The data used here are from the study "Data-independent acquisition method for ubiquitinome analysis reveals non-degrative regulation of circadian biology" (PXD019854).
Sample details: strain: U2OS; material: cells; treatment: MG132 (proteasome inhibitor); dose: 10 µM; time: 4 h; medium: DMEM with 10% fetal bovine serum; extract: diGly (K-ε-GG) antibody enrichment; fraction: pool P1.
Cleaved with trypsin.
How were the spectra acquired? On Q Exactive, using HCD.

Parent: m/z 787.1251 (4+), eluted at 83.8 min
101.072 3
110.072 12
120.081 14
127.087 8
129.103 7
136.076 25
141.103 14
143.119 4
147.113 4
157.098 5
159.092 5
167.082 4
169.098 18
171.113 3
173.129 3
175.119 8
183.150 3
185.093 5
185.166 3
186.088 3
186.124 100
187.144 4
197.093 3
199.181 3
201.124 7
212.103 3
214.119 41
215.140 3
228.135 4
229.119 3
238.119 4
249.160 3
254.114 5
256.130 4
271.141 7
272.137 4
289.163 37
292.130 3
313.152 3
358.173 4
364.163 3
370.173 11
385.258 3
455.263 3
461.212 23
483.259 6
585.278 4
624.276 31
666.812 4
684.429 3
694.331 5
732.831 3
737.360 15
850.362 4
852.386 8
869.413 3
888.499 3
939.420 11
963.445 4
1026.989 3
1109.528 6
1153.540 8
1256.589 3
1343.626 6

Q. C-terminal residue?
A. It is arginine (R).

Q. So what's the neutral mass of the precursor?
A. 3144.471 Da, the result of (m/z minus 1.00728) times 4.

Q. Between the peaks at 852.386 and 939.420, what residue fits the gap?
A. The separation is 87.034, consistent with serine (S) at residue mass 87.032.

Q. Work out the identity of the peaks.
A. 175.119 (y1+) | 289.163 (y2+) | 461.212 (y4+) | 624.276 (y5+) | 737.360 (y6+) | 852.386 (y7+) | 939.420 (y8+) | 1109.528 (y10+) | 1256.589 (y11+) | 1343.626 (y12+) | 1153.540 (y19++) | 214.119 (b2+) | 271.141 (b3+) | 358.173 (b4+) | 272.137 (y2-NH3+) | 963.445 (y16-NH3++) | 197.093 (b2-NH3+) | 254.114 (b3-NH3+) | 186.124 (a2+) | 129.103 (internal-VG-CO) | 143.119 (internal-GL-CO) | 157.098 (internal-VG) | 167.082 (internal-SP-H2O) | 171.113 (internal-GL) | 173.129 (internal-IS-CO) | 185.093 (internal-SP) | 186.088 (internal-AN) | 201.124 (internal-IS) | 228.135 (internal-NI) | 229.119 (internal-DL) | 238.119 (internal-PSA-H2O) | 256.130 (internal-PSA) | 292.130 (internal-SFG) | 364.163 (internal-PEH) | 370.173 (internal-PSAN) | 483.259 (internal-PSANI) | 850.362 (internal-PEHWHY) | 110.072 (Imm-H) | 120.081 (Imm-F) | 136.076 (Imm-Y) | 159.092 (Imm-W)

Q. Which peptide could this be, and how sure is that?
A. NVGSPSANIPEHWHYISFGLSDLYGDNR [firm]

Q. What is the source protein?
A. Suppressor of fused homolog (SUFU, Q9UMX1), residues 76 to 103.

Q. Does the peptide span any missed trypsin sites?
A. Missed cleavages: none.

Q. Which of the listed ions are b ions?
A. b2, b3 and b4.